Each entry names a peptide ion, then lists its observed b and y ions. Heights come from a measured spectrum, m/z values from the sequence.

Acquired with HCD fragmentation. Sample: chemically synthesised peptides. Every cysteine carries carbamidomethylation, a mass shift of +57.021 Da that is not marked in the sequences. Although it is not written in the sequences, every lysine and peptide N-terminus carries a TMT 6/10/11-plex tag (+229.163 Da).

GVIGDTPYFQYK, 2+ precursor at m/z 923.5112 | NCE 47
287.1917 Th, 100 "b1"
376.2757 Th, 25 "y1"
386.2601 Th, 76 "b2"
499.3441 Th, 22 "b3"
539.3391 Th, 15 "y2"
556.3656 Th, 11 "b4"
667.3976 Th, 4 "y3"
671.3926 Th, 52 "b5"
772.4402 Th, 8 "b6"
814.4661 Th, 3 "y4"
869.4930 Th, 1 "b7"
1032.5563 Th, 1 "b8"
1074.5822 Th, 1 "y6"

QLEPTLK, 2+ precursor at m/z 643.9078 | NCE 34
344.2338 Th, 1 "y4^2"
358.2288 Th, 61 "b1"
376.2757 Th, 29 "y1"
471.3128 Th, 34 "b2"
489.3598 Th, 10 "y2"
590.4075 Th, 4 "y3"
600.3555 Th, 85 "b3"
687.4603 Th, 100 "y4"
697.4082 Th, 1 "b4"
816.5028 Th, 19 "y5"
911.5400 Th, 6 "b6"
929.5869 Th, 21 "y6"

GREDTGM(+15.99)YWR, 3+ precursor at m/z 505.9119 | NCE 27
175.1190 Th, 11 "y1"
222.1500 Th, 4 "b2^2"
286.6713 Th, 2 "b3^2"
344.1848 Th, 100 "b4^2"
361.1983 Th, 4 "y2"
394.7086 Th, 4 "b5^2"
496.7371 Th, 7 "b7^2"
524.2616 Th, 7 "y3"
578.2687 Th, 13 "b8^2"
671.2970 Th, 13 "y4"
728.3185 Th, 4 "y5"
829.3661 Th, 13 "y6"

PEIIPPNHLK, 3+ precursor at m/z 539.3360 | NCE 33
313.7130 Th, 26 "y3^2"
370.7345 Th, 3 "y4^2"
376.2757 Th, 47 "y1"
419.2608 Th, 11 "y5^2"
456.2656 Th, 15 "b2"
467.7872 Th, 100 "y6^2"
489.3598 Th, 45 "y2"
564.3242 Th, 15 "b8^2"
569.3496 Th, 57 "b3"
580.8713 Th, 1 "y8^2"
620.8662 Th, 4 "b9^2"
626.4187 Th, 18 "y3"
682.4337 Th, 96 "b4"
740.4617 Th, 10 "y4"
779.4865 Th, 1 "b5"
837.5144 Th, 19 "y5"
934.5671 Th, 8 "y6"
990.5822 Th, 14 "b7"

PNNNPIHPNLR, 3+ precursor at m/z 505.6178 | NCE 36
175.1190 Th, 11 "y1"
250.1530 Th, 2 "y4^2"
288.2030 Th, 3 "y2"
318.6824 Th, 19 "y5^2"
402.2459 Th, 4 "y3"
423.7509 Th, 6 "y7^2"
441.2659 Th, 3 "b2"
499.2987 Th, 100 "y4"
508.7774 Th, 1 "b7^2"
555.3088 Th, 34 "b3"
557.3038 Th, 1 "b8^2"
636.3576 Th, 76 "y5"
669.3517 Th, 84 "b4"
749.4417 Th, 8 "y6"
766.4045 Th, 5 "b5"
846.4944 Th, 13 "y7"
879.4886 Th, 12 "b6"
960.5374 Th, 1 "y8"

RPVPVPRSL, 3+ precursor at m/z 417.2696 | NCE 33
132.1019 Th, 16 "y1"
193.6393 Th, 31 "b1^2"
219.1339 Th, 19 "y2"
236.6475 Th, 4 "y4^2"
242.1657 Th, 4 "b2^2"
291.6999 Th, 25 "b3^2"
334.7081 Th, 10 "y6^2"
340.2263 Th, 22 "b4^2"
386.2713 Th, 11 "b1"
389.7605 Th, 86 "b5^2"
438.2869 Th, 6 "b6^2"
472.2878 Th, 100 "y4"
516.3374 Th, 2 "b7^2"
571.3562 Th, 13 "y5"
582.3925 Th, 3 "b3"
668.4090 Th, 90 "y6"
778.5137 Th, 6 "b5"
864.5302 Th, 17 "y8"

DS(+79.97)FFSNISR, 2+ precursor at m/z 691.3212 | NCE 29
175.1190 Th, 61 "y1"
262.1510 Th, 25 "y2"
345.1971 Th, 100 "b1"
375.2350 Th, 13 "y3"
489.2780 Th, 20 "y4"
512.1955 Th, 37 "b2"
576.3100 Th, 34 "y5"
806.3323 Th, 21 "b4"
870.4468 Th, 90 "y7"
1007.4073 Th, 13 "b6"
1037.4452 Th, 25 "y8"
1120.4913 Th, 9 "b7"

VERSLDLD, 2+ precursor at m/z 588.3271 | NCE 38
134.0448 Th, 1 "y1"
247.1288 Th, 5 "y2"
329.2386 Th, 4 "b1"
351.2108 Th, 4 "b4^2"
407.7528 Th, 3 "b5^2"
458.2812 Th, 3 "b2"
465.2663 Th, 100 "b6^2"
521.8083 Th, 10 "b7^2"
718.3730 Th, 2 "y6"
847.4156 Th, 2 "y7"
929.5254 Th, 1 "b6"